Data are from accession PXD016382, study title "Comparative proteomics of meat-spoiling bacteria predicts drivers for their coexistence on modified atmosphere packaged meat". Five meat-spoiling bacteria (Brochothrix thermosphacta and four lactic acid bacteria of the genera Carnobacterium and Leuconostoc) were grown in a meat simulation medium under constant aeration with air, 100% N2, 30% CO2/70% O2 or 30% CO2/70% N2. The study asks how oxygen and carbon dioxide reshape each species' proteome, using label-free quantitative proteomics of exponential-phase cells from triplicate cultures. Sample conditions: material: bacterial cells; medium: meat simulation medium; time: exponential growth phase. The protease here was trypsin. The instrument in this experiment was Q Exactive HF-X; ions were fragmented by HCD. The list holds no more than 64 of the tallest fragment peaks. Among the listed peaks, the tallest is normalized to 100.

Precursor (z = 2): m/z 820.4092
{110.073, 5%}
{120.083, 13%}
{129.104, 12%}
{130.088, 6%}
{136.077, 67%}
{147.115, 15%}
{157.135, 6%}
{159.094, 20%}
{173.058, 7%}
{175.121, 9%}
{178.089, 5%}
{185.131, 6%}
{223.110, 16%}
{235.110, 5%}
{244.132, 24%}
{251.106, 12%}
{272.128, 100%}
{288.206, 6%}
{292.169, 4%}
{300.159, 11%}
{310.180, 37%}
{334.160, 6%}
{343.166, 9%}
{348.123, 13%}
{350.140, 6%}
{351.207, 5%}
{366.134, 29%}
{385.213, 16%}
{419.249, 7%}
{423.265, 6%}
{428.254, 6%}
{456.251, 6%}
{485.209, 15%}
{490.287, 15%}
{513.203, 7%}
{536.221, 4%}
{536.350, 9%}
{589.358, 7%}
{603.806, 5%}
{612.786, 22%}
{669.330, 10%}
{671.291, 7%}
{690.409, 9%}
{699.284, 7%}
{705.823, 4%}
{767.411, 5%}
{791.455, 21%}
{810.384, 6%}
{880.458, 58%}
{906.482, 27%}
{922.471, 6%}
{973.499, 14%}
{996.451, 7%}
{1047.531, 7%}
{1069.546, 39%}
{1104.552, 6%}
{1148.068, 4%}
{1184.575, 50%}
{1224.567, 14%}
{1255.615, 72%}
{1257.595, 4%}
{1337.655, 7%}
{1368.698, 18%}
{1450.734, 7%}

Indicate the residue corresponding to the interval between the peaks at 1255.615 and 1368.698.
Spacing 113.083 -> leucine or isoleucine (L/I), residue mass 113.084.

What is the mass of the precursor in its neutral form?
Evaluating 2 × (m/z − 1.00728) gives 1638.804 Da.

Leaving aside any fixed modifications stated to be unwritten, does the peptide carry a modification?
No, nothing to report.

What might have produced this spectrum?
- DGVIADYDTTVAMIR - 90%

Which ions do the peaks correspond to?
136.08 = immonium Y; 157.14 = internal IA-28; 173.06 = b2; 175.12 = y1; 185.13 = internal IA; 244.13 = a3; 272.13 = b3; 288.21 = y2; 300.16 = internal IAD; 350.14 = internal ADY; 385.21 = b4; 419.25 = y3; 428.25 = a5; 456.25 = b5; 490.29 = y4; 589.36 = y5; 690.41 = y6; 791.46 = y7; 906.48 = y8; 1069.55 = y9; 1184.58 = y10; 1255.62 = y11; 1368.70 = y12; 1450.73 = y13-17

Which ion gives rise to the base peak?
The signal at m/z 272.128 is annotated b3: the first 3 residues (DGV), charge 1+.